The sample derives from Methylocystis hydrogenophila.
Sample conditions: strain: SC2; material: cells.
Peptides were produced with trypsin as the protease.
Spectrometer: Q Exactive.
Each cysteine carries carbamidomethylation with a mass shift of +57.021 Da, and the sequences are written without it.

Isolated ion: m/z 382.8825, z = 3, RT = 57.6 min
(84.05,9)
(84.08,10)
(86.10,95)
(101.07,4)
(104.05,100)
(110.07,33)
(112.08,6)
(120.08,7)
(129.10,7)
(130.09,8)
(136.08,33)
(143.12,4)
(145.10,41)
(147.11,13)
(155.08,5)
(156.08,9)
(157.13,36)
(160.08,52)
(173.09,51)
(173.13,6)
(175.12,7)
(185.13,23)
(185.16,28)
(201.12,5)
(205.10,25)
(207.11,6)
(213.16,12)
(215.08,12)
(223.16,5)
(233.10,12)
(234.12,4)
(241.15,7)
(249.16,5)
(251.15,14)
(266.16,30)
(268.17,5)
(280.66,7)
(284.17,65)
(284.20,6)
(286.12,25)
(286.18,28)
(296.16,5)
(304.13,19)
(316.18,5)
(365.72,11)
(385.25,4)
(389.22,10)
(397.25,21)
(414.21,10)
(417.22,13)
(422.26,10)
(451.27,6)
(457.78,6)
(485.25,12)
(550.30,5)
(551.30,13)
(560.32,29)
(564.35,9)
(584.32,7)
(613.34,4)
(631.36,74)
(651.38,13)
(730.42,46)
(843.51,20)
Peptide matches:
* MTALVAYIHK - 99%
Calculated mass: 1145.6267 Da; Bonds covered: 8 of 9; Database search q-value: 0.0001
Peaks accounted for: 147.11 (y1); 284.17 (y2); 397.25 (y3); 560.32 (y4); 280.66 (y4 2+); 631.36 (y5); 316.18 (y5 2+); 730.42 (y6); 365.72 (y6 2+); 843.51 (y7); 422.26 (y7 2+); 457.78 (y8 2+); 233.10 (b2); 304.13 (b3); 417.22 (b4); 129.10 (y1-H2O); 130.09 (y1-NH3); 266.16 (y2-H2O); 215.08 (b2-H2O); 286.12 (b3-H2O); 205.10 (a2); 389.22 (a4); 145.10 (int TA-CO); 155.08 (int TA-H2O); 157.13 (int AL-CO); 173.09 (int TA); 185.13 (int AL); 185.16 (int LV-CO); 213.16 (int LV); 223.16 (int IH-CO); 251.15 (int IH); 268.17 (int TAL-H2O); 284.20 (int ALV); 286.18 (int TAL); 385.25 (int TALV); 414.21 (int YIH); 485.25 (int AYIH); 84.08 (immonium K-NH3); 86.10 (immonium L/I); 104.05 (immonium M); 110.07 (immonium H); 136.08 (immonium Y)